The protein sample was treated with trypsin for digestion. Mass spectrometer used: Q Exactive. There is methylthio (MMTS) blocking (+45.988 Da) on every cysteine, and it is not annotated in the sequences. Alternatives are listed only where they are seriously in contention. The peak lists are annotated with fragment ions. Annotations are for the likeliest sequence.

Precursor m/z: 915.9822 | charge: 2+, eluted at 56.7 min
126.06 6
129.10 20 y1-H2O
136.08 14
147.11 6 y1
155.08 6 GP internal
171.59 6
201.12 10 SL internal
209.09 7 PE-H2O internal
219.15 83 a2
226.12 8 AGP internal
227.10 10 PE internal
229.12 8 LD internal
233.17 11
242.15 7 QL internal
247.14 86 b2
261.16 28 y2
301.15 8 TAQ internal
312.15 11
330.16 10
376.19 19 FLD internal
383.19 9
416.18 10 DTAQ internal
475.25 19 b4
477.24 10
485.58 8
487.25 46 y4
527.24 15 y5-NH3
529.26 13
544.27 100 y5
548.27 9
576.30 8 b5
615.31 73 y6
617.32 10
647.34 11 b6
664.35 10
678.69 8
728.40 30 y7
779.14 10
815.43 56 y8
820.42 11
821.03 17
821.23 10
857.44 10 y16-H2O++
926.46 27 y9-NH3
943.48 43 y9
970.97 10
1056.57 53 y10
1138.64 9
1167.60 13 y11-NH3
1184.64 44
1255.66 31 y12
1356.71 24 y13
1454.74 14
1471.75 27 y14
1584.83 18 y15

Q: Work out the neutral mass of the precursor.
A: From (m/z − 1.00728) × 2 we get 1829.950 Da.

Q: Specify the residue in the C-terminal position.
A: K = lysine.

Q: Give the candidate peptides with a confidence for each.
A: VFLDTAQLQSLAGPENK
Conf.: 99%